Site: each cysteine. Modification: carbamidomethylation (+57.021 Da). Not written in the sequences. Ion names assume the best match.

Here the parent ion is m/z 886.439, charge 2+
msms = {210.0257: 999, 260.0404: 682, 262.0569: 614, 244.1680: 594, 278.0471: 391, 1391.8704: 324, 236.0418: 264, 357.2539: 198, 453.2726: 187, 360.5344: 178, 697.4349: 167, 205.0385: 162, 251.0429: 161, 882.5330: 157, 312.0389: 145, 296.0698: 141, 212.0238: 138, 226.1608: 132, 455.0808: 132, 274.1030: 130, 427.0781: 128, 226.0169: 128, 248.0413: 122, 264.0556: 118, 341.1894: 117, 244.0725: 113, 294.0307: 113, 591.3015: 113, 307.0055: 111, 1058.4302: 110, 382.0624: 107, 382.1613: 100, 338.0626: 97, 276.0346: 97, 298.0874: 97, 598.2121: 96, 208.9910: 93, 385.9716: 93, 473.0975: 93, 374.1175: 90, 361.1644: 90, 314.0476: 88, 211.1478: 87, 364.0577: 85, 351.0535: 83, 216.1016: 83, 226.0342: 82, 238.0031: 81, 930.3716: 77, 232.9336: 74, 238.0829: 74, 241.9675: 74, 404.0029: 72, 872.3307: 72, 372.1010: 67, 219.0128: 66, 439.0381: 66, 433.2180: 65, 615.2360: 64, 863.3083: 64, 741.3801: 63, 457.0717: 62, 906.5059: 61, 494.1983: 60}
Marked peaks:
y2: 244.17
y3: 357.25
b10-H2O: 872.33
y8: 882.53
b12-H2O: 1058.43
Proposed peptides:
#1 AGESGSEGSQSVPIEIPK | 60%
#2 other | 40%
Neutral mass: 1770.863 Da

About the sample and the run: Derived from Saccharomyces cerevisiae. The sample: material: cells; treatment: GFP-Trap pull-down of NS-mtGFP; medium: SLac-Ura with 0.5% galactose; time: 20 h growth; extract: on-bead tryptic digest. Proteins were proteolysed with trypsin. The instrument used was impact II. Fragment m/z values are singly charged equivalents where a charge could be assigned, and as recorded otherwise.